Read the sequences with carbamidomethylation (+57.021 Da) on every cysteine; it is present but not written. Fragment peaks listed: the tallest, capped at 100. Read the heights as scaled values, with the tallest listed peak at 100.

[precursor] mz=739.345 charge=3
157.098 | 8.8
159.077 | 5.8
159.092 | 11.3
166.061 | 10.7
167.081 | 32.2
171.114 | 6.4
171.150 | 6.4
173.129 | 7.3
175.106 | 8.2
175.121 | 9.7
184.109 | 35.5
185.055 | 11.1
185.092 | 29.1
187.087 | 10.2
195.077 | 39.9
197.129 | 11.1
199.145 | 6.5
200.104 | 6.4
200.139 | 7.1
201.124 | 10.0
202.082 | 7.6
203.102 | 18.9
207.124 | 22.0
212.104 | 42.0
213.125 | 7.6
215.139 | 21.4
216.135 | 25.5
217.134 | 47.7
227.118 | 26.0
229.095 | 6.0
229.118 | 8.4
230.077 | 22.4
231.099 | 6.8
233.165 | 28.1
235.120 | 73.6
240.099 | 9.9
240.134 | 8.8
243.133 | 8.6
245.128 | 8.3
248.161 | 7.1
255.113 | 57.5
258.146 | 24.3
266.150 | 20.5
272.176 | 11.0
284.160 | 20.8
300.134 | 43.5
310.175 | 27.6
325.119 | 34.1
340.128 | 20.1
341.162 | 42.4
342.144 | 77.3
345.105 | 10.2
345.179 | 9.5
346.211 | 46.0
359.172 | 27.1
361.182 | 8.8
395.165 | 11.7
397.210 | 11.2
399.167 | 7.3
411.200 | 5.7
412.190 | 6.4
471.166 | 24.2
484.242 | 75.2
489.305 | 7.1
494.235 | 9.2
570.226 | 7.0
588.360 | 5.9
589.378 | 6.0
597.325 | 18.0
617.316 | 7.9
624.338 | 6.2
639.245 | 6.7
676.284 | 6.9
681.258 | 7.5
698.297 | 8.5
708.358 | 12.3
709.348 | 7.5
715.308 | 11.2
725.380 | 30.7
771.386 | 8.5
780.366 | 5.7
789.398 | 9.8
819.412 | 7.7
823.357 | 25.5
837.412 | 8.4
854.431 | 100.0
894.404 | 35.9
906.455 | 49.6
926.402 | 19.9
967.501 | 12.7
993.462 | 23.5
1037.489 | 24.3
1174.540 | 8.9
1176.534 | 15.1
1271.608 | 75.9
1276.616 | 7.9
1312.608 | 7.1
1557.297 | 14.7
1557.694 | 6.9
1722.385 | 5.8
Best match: NPFGGGNAMVPHMSGTSLDAQK
Reliability: highly likely, 90%
Also possible: none found
Elemental formula: C93H146N28O31S2 | Taxon: Sordaria macrospora | Measured neutral mass: 2215.013 Da
Interpreted peaks: 184.109 is a2, 195.077 is b2-NH3, 212.104 is b2, 229.095 is int GGN, 258.146 is y2-NH3, 341.162 is b3-H2O, 342.144 is b3-NH3, 346.211 is y3, 359.172 is b3, 399.167 is b4-NH3, 698.297 is b8-NH3, 715.308 is b8, 819.412 is y8, 906.455 is y9, 1037.489 is y10, 1174.540 is y11, 1271.608 is y12

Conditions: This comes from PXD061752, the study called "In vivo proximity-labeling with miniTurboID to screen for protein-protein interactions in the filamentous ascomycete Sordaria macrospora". Sample: Sordaria macrospora. Mycelium grown 3 days in BMM, biotin pulse; lysis, Strep-Tactin affinity capture of biotinylated proteins, SDS-PAGE, in-gel trypsin digestion, C18 StageTips; nanoLC C18 on Q Exactive HF, data-dependent top10 HCD; MaxQuant LFQ. The sample: material: mycelium, biotin affinity-enriched proteins; medium: Biomalt maize medium. Proteolysis: trypsin. MS instrument: Q Exactive HF. These are deconvoluted peaks, so an ion of higher charge, the precursor included, can appear at its 1+ m/z.